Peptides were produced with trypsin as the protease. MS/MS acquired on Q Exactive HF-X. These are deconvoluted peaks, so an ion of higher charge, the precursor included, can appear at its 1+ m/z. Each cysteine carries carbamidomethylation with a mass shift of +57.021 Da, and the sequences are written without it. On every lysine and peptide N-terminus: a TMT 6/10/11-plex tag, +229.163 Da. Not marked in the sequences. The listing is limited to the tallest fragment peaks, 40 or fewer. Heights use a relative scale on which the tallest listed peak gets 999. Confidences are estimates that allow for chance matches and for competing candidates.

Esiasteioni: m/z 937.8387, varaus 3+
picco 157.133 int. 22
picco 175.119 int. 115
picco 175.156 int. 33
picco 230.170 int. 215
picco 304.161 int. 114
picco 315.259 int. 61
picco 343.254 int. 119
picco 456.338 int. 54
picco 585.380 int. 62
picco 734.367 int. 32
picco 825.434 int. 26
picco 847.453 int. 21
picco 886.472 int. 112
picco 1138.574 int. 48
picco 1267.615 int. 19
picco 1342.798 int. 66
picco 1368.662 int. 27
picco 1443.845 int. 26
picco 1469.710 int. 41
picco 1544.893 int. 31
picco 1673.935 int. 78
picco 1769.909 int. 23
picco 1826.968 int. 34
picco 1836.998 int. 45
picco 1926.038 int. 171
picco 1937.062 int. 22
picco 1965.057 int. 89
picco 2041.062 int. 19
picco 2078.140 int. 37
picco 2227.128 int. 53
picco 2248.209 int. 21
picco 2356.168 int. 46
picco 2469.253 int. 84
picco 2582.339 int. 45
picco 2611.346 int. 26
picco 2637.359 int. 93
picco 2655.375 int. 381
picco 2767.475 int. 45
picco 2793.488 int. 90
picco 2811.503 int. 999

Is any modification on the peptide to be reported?
Negative.

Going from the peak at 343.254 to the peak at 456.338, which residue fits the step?
Subtraction gives 113.084, which matches the residue mass of leucine or isoleucine (L/I) (113.084).

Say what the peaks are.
[(175.12, "y(1) +R"), (304.16, "y(2) +E"), (734.37, "y(6)"), (847.45, "y(7) +L"), (1138.57, "y(9) +YQ"), (1267.62, "y(10) +E"), (1368.66, "y(11) +T"), (1469.71, "y(12) +T"), (1826.97, "y(13) +K"), (1926.04, "y(14) +V"), (2041.06, "y(15) +D"), (2227.13, "y(17) +GE"), (2356.17, "y(18) +E"), (2469.25, "y(19) +L"), (343.25, "b(1) +L"), (456.34, "b(2) +L"), (585.38, "b(3) +E"), (886.47, "b(6) +GED"), (1342.80, "b(8) +VK"), (1443.85, "b(9) +T"), (1544.89, "b(10) +T"), (1673.94, "b(11) +E"), (1837.00, "b(12) +Y"), (1965.06, "b(13) +Q"), (2078.14, "b(14) +L"), (2248.21, "b(16)-H2O"), (315.26, "a(1)"), (1937.06, "a(13)"), (2811.50, "precursor"), (230.17, "whole tag")]

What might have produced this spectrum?
LLEGEDVKTTEYQLSTLEER (very strong, 99%)